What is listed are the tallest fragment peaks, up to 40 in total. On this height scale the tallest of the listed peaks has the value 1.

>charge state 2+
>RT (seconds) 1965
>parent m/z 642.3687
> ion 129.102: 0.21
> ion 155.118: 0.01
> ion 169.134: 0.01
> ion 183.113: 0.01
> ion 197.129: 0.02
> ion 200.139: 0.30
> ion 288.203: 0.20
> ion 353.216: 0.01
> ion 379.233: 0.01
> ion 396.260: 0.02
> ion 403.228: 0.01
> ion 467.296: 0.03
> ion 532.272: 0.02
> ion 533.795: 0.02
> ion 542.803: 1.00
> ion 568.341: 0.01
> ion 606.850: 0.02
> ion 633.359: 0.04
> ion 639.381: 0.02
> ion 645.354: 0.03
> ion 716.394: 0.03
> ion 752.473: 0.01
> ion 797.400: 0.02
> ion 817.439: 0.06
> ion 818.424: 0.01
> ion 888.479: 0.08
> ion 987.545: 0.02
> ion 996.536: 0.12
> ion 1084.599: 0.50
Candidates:
  AKPVATALEDLR (prob. 99%)
Monoisotopic mass: 1282.7245 Da
Matched intensity: 91%
Bonds covered: 10 of 11
Precursor neutral mass: 1282.723 Da
Order taken from the database: L11-R12
Marked peaks: y10²⁺ = 542.803; y10 = 1084.599; b2 = 200.139; y2 = 288.203; b10 = 996.536; y8 = 888.479; y7 = 817.439; precursor-H2O²⁺ = 633.359; y5 = 645.354; y6 = 716.394; b5 = 467.296; y9 = 987.545; internal PV = 197.129; b7 = 639.381; y11²⁺ = 606.850; y4 = 532.272; y10-H2O²⁺ = 533.795; b4 = 396.260; b6 = 568.341; b4-NH3 = 379.233; y3 = 403.228; b8 = 752.473; b2-NH3 = 183.113; internal PV-CO = 169.134

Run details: Sample details: run type: standard. Fragmentation by HCD. Source: synthetic peptides.